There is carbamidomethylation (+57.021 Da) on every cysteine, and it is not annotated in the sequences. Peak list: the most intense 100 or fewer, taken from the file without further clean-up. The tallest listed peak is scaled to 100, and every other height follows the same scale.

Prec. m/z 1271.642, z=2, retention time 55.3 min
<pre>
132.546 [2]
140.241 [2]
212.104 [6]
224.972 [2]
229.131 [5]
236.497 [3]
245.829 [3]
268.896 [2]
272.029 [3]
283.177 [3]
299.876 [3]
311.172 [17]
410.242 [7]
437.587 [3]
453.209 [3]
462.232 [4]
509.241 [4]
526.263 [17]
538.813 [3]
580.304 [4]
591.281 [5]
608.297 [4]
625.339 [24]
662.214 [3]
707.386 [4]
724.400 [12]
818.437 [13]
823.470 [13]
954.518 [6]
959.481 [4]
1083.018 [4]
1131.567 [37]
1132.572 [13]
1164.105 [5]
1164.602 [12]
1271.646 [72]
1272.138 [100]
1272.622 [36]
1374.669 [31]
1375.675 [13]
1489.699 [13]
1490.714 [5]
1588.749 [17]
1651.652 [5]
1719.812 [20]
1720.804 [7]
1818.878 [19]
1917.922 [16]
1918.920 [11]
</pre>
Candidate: SGAPNVVVVMVDGWPTDKVEEASR [0.99]
Share of listed intensity explained: 86%
Bond coverage: 12 of 23
Protein's organism: Homo sapiens
Observed mass: 2541.269 Da
Peak labels:
462.232 y4
591.281 y5
818.437 y7
1131.567 y10
1374.669 y12
1489.699 y13
1588.749 y14
1719.812 y15
1818.878 y16
1917.922 y17
959.481 y17(2+)
1164.105 y21(2+)
526.263 b6
625.339 b7
724.400 b8
823.470 b9
954.518 b10
509.241 b6-NH3
608.297 b7-NH3
707.386 b8-NH3
1271.646 precursor(2+)
212.104 internal PN
311.172 internal PNV
410.242 internal PNVV
1132.572 y10 iso1
1164.602 y21(2+) iso1
1272.138 precursor(2+) iso1
1375.675 y12 iso1
1490.714 y13 iso1
1720.804 y15 iso1
1918.920 y17 iso1

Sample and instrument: In terms of species, the sample is from Homo sapiens. The digest was prepared with trypsin. Fragmented by HCD.